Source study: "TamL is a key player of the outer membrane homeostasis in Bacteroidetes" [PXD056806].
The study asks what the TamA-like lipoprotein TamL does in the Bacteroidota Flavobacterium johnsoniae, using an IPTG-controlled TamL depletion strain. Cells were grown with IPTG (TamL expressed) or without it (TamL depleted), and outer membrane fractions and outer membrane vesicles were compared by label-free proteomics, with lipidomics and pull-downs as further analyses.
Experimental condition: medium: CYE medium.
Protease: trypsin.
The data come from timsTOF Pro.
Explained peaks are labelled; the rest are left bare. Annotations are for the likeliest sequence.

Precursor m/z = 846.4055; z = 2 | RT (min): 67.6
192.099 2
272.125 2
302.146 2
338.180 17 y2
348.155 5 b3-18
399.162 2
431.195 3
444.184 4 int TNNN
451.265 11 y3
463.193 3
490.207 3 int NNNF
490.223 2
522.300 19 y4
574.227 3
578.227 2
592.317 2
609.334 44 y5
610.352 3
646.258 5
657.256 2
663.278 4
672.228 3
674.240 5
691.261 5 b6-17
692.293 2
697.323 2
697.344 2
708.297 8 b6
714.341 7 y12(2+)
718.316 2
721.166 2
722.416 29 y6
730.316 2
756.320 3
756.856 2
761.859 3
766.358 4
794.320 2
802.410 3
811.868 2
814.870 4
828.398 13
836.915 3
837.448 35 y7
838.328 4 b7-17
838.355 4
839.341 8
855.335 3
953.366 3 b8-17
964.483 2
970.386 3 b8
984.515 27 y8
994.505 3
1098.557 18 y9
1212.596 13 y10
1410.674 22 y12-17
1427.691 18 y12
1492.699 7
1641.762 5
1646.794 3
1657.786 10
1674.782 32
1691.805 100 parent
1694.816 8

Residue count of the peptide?
14 residues.

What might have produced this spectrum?
YTTNNNFDISALYR 99%